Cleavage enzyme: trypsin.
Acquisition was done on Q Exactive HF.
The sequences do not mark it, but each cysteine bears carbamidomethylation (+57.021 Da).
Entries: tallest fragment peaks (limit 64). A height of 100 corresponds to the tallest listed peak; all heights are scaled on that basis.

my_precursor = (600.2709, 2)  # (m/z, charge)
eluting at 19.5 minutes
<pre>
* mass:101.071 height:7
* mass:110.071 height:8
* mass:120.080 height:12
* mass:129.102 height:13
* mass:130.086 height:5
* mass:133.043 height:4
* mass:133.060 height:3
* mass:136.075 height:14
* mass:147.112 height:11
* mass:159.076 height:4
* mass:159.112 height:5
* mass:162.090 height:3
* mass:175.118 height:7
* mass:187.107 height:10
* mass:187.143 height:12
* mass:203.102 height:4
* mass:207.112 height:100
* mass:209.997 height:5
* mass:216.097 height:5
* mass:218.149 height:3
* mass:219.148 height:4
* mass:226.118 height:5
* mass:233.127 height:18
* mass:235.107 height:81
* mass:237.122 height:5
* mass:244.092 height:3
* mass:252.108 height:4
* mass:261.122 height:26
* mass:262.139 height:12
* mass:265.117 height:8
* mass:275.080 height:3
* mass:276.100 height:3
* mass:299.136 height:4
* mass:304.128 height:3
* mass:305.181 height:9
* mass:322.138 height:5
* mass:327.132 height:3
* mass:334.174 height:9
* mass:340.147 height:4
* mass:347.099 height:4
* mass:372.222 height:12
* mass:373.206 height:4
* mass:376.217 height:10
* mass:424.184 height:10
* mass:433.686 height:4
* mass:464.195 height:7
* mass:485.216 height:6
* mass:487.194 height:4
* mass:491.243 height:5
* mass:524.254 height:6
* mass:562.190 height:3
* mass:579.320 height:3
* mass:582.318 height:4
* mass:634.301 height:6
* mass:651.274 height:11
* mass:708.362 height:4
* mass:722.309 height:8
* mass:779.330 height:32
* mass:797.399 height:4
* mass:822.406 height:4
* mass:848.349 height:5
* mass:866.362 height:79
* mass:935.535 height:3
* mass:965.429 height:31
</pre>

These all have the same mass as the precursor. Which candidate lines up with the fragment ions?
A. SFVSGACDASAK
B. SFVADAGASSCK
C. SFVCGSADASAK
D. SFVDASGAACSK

Option: A; peptide: SFVSGACDASAK. Matched b and y ion counts: 13 for A, 6 for B, 10 for C and 6 for D.

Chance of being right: 0.99
Peak identities:
* 147.112 = y1
* 218.149 = y2
* 305.181 = y3
* 376.217 = y4
* 491.243 = y5
* 651.274 = y6
* 722.309 = y7
* 779.330 = y8
* 866.362 = y9
* 433.686 = y9²⁺
* 965.429 = y10
* 235.107 = b2
* 334.174 = b3
* 129.102 = y1-H2O
* 130.086 = y1-NH3
* 848.349 = y9-H2O
* 207.112 = a2
* 159.076 = int(AS)
* 159.112 = int(VS-CO)
* 187.107 = int(VS)
* 216.097 = int(SGA)
* 347.099 = int(ACD)
* 120.080 = immonium F
* 133.043 = immonium C(cam)